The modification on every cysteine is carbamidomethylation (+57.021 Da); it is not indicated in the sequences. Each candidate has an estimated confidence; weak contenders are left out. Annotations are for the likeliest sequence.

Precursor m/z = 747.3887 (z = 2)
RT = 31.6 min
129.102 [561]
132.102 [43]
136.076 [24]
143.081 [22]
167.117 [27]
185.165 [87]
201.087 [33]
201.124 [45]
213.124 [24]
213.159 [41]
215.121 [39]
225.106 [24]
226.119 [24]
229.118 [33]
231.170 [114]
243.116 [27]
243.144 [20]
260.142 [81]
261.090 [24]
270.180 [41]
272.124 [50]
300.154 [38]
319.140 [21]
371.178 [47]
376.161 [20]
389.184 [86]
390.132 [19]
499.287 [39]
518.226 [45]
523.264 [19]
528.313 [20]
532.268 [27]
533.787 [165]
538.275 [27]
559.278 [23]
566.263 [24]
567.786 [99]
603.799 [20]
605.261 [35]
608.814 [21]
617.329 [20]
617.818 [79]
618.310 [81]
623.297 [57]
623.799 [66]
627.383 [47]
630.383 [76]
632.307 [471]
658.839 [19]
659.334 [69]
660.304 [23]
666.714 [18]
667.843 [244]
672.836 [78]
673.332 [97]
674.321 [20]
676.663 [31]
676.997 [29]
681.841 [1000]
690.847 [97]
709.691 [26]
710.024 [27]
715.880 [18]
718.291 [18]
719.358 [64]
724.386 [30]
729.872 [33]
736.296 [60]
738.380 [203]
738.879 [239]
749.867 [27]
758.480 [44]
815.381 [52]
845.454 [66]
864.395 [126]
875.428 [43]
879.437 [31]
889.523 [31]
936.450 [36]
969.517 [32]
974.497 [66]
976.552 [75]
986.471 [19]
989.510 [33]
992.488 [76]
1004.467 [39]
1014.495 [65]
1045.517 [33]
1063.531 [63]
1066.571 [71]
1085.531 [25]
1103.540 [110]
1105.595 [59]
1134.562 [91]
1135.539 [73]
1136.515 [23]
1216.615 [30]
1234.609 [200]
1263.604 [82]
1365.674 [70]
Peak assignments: 132.10 [y1 +L], 231.17 [y2 +V], 630.38 [y6], 758.48 [y7 +K], 889.52 [y8 +M], 976.55 [y9 +S], 1105.60 [y10 +E], 617.82 [y11^2 +E], 1365.67 [y12 +M], 260.14 [b2 +KM], 389.18 [b3 +E], 518.23 [b4 +E], 605.26 [b5 +S], 736.30 [b6 +M], 864.40 [b7 +K], 992.49 [b8 +K], 1063.53 [b9 +A], 532.27 [b9^2], 1134.56 [b10 +A], 567.79 [b10^2], 1263.60 [b11 +E], 632.31 [b11^2], 681.84 [b12^2 +V], 213.16 [y2-H2O], 1216.62 [y11-H2O], 608.81 [y11-H2O^2], 243.12 [b2-NH3], 371.18 [b3-H2O], 718.29 [b6-H2O], 1045.52 [b9-H2O], 523.26 [b9-H2O^2], 559.28 [b10-NH3^2], 623.30 [b11-H2O^2], 623.80 [b11-NH3^2], 672.84 [b12-H2O^2], 673.33 [b12-NH3^2], 738.38 [p-H2O^2], 738.88 [p-NH3^2], 143.08 [internal AA], 201.09 [internal AE], 201.12 [internal EV-CO], 229.12 [internal EV], 261.09 [internal ME], 272.12 [internal AAE], 300.15 [internal AEV], 390.13 [internal MEE]
Possible peptides:
* KMEESMKKAAEVL (confidence 99%)
Modified residues: none; Monoisotopic mass: 1492.7629 Da; Share of listed intensity explained: 57%; Precursor neutral mass: 1492.763 Da

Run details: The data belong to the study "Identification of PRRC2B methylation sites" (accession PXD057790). Sampled organism(s): Homo sapiens. Conditions of this sample: strain: HEK 293T; extract: chymotrypsin digest. The sample was digested using chymotrypsin. Mass spectrometer Q Exactive, fragmentation HCD.